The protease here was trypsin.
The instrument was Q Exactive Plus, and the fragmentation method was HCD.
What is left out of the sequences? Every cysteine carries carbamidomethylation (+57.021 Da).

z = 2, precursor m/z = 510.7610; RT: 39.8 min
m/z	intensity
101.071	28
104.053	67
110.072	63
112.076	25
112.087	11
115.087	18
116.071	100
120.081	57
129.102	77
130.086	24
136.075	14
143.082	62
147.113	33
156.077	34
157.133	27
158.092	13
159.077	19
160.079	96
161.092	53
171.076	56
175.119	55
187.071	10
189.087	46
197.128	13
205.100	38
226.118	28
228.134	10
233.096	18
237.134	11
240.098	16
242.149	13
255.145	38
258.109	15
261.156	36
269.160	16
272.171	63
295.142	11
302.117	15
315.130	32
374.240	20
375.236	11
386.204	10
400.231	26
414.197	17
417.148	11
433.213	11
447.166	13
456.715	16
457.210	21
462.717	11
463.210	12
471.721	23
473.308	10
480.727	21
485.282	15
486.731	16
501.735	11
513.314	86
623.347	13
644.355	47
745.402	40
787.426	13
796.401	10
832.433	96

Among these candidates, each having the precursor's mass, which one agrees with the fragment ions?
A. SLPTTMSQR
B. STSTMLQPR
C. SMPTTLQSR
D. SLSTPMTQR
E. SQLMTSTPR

Select B (STSTMLQPR).

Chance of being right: 0.99
Peak labels:
175.119 → y_1 +R
272.171 → y_2 +P
400.231 → y_3 +Q
513.314 → y_4 +L
644.355 → y_5 +M
745.402 → y_6 +T
832.433 → y_7 +S
189.087 → b_2 +ST
158.092 → y_1-NH3
255.145 → y_2-NH3
171.076 → b_2-H2O
258.109 → b_3-H2O
161.092 → a_2
433.213 → internal STML
101.071 → immonium Q
104.053 → immonium M
112.087 → immonium R-NH3